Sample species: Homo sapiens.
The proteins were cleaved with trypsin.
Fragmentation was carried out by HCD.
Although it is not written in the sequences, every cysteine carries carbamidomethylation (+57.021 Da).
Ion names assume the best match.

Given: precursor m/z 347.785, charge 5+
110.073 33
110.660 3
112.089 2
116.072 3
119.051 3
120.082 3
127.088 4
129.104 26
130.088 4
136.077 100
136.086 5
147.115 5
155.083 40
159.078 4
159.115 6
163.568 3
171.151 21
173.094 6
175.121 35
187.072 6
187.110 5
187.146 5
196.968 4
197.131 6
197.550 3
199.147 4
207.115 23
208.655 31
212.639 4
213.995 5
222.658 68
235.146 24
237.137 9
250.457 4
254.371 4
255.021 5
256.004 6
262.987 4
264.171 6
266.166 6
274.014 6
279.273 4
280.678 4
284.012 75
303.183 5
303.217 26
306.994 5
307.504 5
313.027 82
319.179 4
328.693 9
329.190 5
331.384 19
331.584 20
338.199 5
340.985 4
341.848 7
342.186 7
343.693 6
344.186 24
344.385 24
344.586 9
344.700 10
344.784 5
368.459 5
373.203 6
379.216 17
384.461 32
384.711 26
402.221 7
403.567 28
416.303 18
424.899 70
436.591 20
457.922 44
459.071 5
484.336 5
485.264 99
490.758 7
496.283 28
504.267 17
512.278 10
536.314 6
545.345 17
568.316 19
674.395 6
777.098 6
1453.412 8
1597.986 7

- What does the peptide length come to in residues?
  14 residues.

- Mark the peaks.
  175.12,y1 +R
303.22,y2 +K
416.30,y3 +L
208.66,y3²⁺
545.35,y4 +E
674.40,y5 +E
307.50,y7³⁺ +VM[Oxidation]
504.27,y8²⁺ +S
568.32,y9²⁺ +K
379.22,y9³⁺
424.90,y10³⁺ +H
457.92,y11³⁺ +V
512.28,y12³⁺ +Y
264.17,y4-H2O²⁺
328.69,y5-H2O²⁺
329.19,y5-NH3²⁺
536.31,y9-CH4SO²⁺
173.09,a2
344.19,p-H2O⁵⁺
344.39,p-NH3⁵⁺
110.07,immonium H
112.09,immonium R-NH3
136.08,immonium Y
344.59,p-NH3⁵⁺ 13C
344.78,p-NH3⁵⁺ 13C2

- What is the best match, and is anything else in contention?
  - EAYVHKSVM[Oxidation]EELKR 0.99

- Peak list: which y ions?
  y1, y2, y3, y4, y5, y7, y8, y9, y10, y11 and y12.

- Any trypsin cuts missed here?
  Yes, 2: after K6 and K13.

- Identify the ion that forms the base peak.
  m/z 136.077 is immonium Y: the immonium ion of tyrosine.

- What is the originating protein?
  Protein mago nashi homolog 2 (MAGOHB, Q96A72), residues 51 to 64; it is shared, with other genes numbering 1.